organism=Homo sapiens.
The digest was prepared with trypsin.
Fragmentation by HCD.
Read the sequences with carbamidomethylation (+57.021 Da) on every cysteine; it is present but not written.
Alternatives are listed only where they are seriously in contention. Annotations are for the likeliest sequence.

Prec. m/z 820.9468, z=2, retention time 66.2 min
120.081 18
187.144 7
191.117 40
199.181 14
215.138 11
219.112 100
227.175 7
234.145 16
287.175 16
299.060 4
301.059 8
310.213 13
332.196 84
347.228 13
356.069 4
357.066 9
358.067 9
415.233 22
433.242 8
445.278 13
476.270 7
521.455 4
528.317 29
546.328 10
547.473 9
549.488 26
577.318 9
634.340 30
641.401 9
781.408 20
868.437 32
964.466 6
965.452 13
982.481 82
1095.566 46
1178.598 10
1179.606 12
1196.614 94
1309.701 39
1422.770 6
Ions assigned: 234.145 [y2]; 347.228 [y3]; 476.270 [y4]; 577.318 [y5]; 634.340 [y6]; 781.408 [y7]; 868.437 [y8]; 982.481 [y9]; 1095.566 [y10]; 1196.614 [y11]; 1309.701 [y12]; 1422.770 [y13]; 219.112 [b2]; 332.196 [b3]; 445.278 [b4]; 546.328 [b5]; 964.466 [y9-H2O]; 965.452 [y9-NH3]; 1178.598 [y11-H2O]; 528.317 [b5-H2O]; 641.401 [b6-H2O]; 191.117 [a2]; 187.144 [int(IT-CO)]; 199.181 [int(II-CO)]; 215.138 [int(IT)]; 227.175 [int(II)]; 120.081 [imm. F]; 1179.606 [y11-H2O isotope]
Peptide: AFIITLNSFGTELSK
Certainty: 0.50
Could also be: AFIITINSFGTELSK - 0.50
Measured neutral mass: 1639.879 Da